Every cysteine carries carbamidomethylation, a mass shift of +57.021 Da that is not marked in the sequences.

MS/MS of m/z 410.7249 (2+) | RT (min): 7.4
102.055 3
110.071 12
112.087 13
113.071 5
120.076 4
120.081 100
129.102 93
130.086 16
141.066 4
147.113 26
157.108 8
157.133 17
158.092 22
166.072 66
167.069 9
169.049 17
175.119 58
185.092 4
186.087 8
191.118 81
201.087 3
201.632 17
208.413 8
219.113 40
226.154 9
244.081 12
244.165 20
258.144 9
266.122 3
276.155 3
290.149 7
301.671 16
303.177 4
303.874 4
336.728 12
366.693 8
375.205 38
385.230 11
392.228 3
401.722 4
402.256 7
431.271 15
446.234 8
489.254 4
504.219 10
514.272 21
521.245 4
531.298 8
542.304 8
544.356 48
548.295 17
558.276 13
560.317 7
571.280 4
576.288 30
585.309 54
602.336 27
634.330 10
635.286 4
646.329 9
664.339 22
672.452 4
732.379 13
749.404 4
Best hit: AFAEARR 99%
Mods: none
Molecular formula: C35H57N13O10
Theoretical neutral mass: 819.4351 Da
Mass error: +0.1 ppm
Bond coverage: 5 of 6
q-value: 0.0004
Order not fixed by the main ion series: A5-R6
Interpreted peaks:
102.055 3 imm(E)
110.071 12 unknown
112.087 13 imm(R-17)
113.071 5 unknown
120.076 4 unknown
120.081 100 imm(F)
129.102 93 unknown
130.086 16 unknown
141.066 4 unknown
147.113 26 unknown
157.108 8 y1-18
157.133 17 unknown
158.092 22 y1-17
166.072 66 unknown
167.069 9 unknown
169.049 17 unknown
175.119 58 y1
185.092 4 unknown
186.087 8 unknown
191.118 81 a2
201.087 3 int AE
201.632 17 unknown
208.413 8 unknown
219.113 40 b2
226.154 9 unknown
244.081 12 unknown
244.165 20 unknown
258.144 9 unknown
266.122 3 unknown
276.155 3 unknown
290.149 7 b3
301.671 16 y5^2+
303.177 4 unknown
303.874 4 unknown
336.728 12 unknown
366.693 8 y6-17^2+
375.205 38 y6^2+
385.230 11 y3-17
392.228 3 unknown
401.722 4 precursor-18^2+
402.256 7 y3
431.271 15 unknown
446.234 8 unknown
489.254 4 unknown
504.219 10 unknown
514.272 21 y4-17
521.245 4 unknown
531.298 8 y4
542.304 8 unknown
544.356 48 unknown
548.295 17 unknown
558.276 13 unknown
560.317 7 unknown
571.280 4 unknown
576.288 30 unknown
585.309 54 y5-17
602.336 27 y5
634.330 10 unknown
635.286 4 unknown
646.329 9 b6
664.339 22 unknown
672.452 4 unknown
732.379 13 y6-17
749.404 4 y6

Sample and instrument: Source organism: Homo sapiens. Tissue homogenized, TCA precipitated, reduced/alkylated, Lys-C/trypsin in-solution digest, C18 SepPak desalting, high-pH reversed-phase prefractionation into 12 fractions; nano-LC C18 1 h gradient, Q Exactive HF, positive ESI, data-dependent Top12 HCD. Recorded for this sample: material: right atrium biopsy; clinical group: mitral valve regurgitation; fraction: 4. Protein digestion was performed with trypsin. Fragmentation technique: HCD.